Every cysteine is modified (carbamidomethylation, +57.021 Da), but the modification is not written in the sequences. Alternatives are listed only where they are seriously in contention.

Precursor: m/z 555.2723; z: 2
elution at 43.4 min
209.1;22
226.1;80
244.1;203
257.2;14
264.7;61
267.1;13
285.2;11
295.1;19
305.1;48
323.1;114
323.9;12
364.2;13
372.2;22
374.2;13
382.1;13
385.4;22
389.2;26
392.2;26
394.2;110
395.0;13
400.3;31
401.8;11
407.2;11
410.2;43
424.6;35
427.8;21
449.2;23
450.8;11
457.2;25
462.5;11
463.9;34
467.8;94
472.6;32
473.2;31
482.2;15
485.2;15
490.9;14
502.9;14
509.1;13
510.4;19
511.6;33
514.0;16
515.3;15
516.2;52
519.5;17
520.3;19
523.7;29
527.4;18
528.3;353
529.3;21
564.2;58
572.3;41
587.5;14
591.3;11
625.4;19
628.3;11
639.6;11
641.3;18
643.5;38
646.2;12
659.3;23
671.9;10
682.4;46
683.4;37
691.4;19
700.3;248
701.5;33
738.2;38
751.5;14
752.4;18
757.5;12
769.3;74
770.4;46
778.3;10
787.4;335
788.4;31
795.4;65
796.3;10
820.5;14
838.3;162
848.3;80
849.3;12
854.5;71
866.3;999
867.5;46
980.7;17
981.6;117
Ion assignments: y2 +PK at 244.1 | y4 +GA at 372.2 | y5 +R at 528.3 | y5^2+ at 264.7 | y6 +D at 643.5 | y7 +G at 700.3 | y8 +S at 787.4 | y8^2+ at 394.2 | y9^2+ +F at 467.8 | b2 +[Formyl]-FF at 323.1 | b3 +S at 410.2 | b6 +GDR at 738.2 | b7 +G at 795.4 | b8 +A at 866.3 | y2-H2O at 226.1 | y7-H2O at 682.4 | y8-H2O at 769.3 | b2-H2O at 305.1 | b3-H2O at 392.2 | b4-H2O at 449.2 | b5-H2O at 564.2 | b8-H2O at 848.3 | a8 at 838.3 | y5 isotope at 529.3 | y7 isotope at 701.5 | y8 isotope at 788.4 | b7 isotope at 796.3 | b8 isotope at 867.5
Putative peptide: [Formyl]-FFSGDRGAPK
Posterior probability: 90%
Could also be: none
Calculated monoisotopic mass: 1108.5302 Da; Intensity explained: 73%; Bond coverage: 8 of 9; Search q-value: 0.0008

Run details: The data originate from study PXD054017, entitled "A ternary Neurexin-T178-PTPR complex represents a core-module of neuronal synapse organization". Species listed for the study: Mus musculus and Rattus norvegicus. Conditions of this sample: material: brain membrane fraction; treatment: affinity purification with anti-GBRG2; method: Orbitrap Elite, CID top10. Proteins were digested with trypsin. Fragments were measured at unit resolution, so match them within 0.5 m/z.